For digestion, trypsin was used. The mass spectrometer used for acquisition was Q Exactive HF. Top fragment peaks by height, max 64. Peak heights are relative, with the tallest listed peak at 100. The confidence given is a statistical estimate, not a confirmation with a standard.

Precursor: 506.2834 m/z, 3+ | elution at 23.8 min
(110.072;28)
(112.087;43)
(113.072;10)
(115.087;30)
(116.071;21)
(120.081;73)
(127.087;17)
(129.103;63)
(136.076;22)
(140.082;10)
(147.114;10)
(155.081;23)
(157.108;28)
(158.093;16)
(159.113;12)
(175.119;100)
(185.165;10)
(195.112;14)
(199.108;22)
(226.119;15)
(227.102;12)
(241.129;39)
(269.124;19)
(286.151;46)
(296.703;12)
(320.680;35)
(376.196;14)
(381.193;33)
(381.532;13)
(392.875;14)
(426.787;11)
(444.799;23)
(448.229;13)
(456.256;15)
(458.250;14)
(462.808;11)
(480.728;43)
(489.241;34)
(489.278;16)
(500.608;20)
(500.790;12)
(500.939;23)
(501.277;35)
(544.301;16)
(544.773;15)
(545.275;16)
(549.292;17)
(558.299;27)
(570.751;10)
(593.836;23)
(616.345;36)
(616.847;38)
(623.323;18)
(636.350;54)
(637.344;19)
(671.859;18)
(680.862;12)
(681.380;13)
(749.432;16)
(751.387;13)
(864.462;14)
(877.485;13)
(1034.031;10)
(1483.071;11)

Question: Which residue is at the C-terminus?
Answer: Arginine, R.

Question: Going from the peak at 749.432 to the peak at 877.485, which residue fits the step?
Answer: The gap amounts to 128.053; the matching residue is glutamine (Q) at residue mass 128.059.

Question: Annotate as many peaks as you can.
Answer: 112.087 (imm R-NH3), 120.081 (imm F), 157.108 (y1-H2O), 158.093 (y1-NH3), 175.119 (y1), 269.124 (b2-NH3), 286.151 (b2), 320.680 (b5²⁺), 376.196 (b6-NH3²⁺), 489.278 (y4), 500.608 (prec-NH3³⁺), 500.939 (prec-NH3³⁺ isotope), 501.277 (prec-NH3³⁺ 2nd isotope), 549.292 (b9-H2O²⁺), 558.299 (b9²⁺), 616.345 (y10²⁺), 616.847 (y10²⁺ isotope), 623.323 (b5-NH3), 636.350 (y5), 671.859 (b11²⁺), 680.862 (y11²⁺), 749.432 (y6), 751.387 (b6-NH3), 864.462 (b7-NH3), 877.485 (y7)

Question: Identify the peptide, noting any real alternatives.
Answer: REPTRQIFSVQR
Confidence: 0.99

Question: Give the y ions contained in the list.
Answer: y1, y4, y5, y6, y7, y10 and y11.

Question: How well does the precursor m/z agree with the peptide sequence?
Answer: Theory gives m/z 506.2829; the error is then +0.9 ppm.

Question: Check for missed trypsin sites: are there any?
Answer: The count is 2, after R1 and R5.

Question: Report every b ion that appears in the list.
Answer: b2, b5, b9 and b11.